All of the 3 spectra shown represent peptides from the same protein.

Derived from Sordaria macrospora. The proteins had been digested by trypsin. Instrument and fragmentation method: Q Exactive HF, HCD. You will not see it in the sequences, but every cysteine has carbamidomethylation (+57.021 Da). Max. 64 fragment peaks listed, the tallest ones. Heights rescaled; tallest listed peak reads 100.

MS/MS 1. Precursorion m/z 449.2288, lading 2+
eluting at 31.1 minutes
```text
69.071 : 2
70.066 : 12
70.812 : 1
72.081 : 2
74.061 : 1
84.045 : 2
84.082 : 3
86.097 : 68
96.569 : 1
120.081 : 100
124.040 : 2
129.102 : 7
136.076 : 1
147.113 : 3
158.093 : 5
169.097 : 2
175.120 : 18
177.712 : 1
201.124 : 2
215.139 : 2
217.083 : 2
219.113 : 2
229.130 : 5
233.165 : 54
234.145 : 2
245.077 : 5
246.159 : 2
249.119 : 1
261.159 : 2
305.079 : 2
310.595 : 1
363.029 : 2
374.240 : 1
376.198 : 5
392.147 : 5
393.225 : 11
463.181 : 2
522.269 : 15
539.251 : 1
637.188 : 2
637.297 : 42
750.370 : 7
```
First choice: FIDEFAR 99%
Assignments: imm E-18 (84.045), imm L/I (86.097), imm F (120.081), y1-17 (158.093), y1 (175.120), int DE-28 (217.083), int FA (219.113), y2-17 (229.130), a2 (233.165), int DE (245.077), y2 (246.159), b2 (261.159), y3-17 (376.198), int DEF (392.147), y3 (393.225), int DEFA (463.181), y4 (522.269), y5 (637.297)

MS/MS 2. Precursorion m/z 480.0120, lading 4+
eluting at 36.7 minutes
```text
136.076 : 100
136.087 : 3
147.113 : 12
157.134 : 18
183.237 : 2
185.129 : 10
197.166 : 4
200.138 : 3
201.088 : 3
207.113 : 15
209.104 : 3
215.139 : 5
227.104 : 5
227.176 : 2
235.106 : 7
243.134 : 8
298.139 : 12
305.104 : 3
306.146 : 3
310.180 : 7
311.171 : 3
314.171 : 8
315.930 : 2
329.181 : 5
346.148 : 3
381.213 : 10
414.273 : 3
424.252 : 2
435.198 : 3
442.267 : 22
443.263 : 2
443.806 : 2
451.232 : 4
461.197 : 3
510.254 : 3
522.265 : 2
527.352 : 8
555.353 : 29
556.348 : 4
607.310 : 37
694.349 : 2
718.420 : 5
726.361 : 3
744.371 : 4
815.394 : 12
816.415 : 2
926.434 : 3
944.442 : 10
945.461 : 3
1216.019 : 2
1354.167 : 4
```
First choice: KAELIYAALEAHPEAYK 99%
Assignments: imm Y (136.076), y1 (147.113), int AL-28 (157.134), int AL (185.129), b2 (200.138), int AE (201.088), int AH (209.104), int EL-28 (215.139), int PE (227.104), int LI (227.176), int EL (243.134), int PEA (298.139), int YAA (306.146), y2 (310.180), b3-18 (311.171), int AEL (314.171), b3 (329.181), y3 (381.213), a4 (414.273), b4-18 (424.252), int EAHP (435.198), b4 (442.267), int LEAH (451.232), y4 (510.254), b5 (555.353), y5 (607.310), b6 (718.420), y6-18 (726.361), y6 (744.371), y7 (815.394), y8-18 (926.434), y8 (944.442)

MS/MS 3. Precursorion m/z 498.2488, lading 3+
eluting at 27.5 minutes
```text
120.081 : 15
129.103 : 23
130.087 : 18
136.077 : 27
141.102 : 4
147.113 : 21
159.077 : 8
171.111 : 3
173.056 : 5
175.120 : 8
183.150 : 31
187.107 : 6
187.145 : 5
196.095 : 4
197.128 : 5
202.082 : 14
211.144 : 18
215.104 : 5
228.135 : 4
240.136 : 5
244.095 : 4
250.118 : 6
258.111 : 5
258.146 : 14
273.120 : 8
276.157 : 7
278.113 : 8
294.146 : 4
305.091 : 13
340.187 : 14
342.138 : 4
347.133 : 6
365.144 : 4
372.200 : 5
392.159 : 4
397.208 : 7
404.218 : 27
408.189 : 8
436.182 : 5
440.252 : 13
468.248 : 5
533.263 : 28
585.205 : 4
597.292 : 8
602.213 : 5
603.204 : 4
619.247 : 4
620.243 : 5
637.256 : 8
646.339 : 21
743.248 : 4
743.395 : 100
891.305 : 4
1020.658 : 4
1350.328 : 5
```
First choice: ASNYNSIPLEGAEK 99%
Assignments: y1-18 (129.103), y1-17 (130.087), imm Y (136.077), y1 (147.113), b2 (159.077), int IP-28 (183.150), int SN (202.082), int IP (211.144), int NY-28 (250.118), int EGA (258.111), y2-18 (258.146), b3 (273.120), y2 (276.157), int NY (278.113), int PLE (340.187), int SNY-18 (347.133), int SNY (365.144), y7(2+) (372.200), int NYN (392.159), int PLEG (397.208), y4 (404.218), a4 (408.189), b4 (436.182), int PLEGA (468.248), y5 (533.263), int PLEGAE (597.292), b6-18 (619.247), b6-17 (620.243), b6 (637.256), y6 (646.339), y7 (743.395)

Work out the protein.
phosphoserine transaminase (SMACR_04494, A0A8S9A163).

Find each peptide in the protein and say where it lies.
KAELIYAALEAHPEAYK (338-354), ASNYNSIPLEGAEK (407-420), FIDEFAR (424-430).

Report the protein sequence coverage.
38 of its 431 residues (9%).